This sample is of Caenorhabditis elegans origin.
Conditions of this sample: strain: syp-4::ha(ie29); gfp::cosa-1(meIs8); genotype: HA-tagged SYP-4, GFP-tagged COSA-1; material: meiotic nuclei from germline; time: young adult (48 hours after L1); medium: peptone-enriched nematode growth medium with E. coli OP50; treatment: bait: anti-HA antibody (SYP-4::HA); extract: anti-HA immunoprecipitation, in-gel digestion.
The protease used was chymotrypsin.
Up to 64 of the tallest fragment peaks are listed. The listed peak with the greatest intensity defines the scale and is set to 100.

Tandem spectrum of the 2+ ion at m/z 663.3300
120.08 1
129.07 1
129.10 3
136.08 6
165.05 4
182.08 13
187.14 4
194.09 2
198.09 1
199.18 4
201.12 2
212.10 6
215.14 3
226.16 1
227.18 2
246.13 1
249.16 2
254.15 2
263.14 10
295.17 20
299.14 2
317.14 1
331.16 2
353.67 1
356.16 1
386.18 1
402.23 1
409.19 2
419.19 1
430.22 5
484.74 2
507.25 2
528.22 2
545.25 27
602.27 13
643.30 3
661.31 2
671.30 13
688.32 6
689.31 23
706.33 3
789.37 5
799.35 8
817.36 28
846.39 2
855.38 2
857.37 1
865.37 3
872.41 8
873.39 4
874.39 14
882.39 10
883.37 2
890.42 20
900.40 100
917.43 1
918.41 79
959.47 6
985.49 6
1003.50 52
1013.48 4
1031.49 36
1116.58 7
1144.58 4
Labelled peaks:
182.08	y1 +Y
295.17	y2 +L
317.14	b2 +RC[Carbamidomethyl]
430.22	b3 +L
545.25	b4 +D
602.27	b5 +G
689.31	b6 +S
817.36	b7 +Q
409.19	b7²⁺
918.41	b8 +T
1031.49	b9 +I
1144.58	b10 +L
528.22	b4-NH3
671.30	b6-H2O
799.35	b7-H2O
900.40	b8-H2O
1013.48	b9-H2O
507.25	b9-H2O²⁺
402.23	a3
661.31	a6
789.37	a7
890.42	a8
1003.50	a9
1116.58	a10
187.14	int TI-CO
199.18	int IL-CO
215.14	int TI
227.18	int IL
136.08	immonium Y
Leading candidate: RC[Carbamidomethyl]LDGSQTILY - 0.99
PTMs: carbamidomethylation on C2
Chemical formula: C56H92N16O19S
Calculated mass: 1324.6445 Da
Bonds covered: 9 of 10
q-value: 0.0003
From protein: Glucosidase 2 subunit beta (CELE_ZK1307.8, G5EC87)
Organism: Caenorhabditis elegans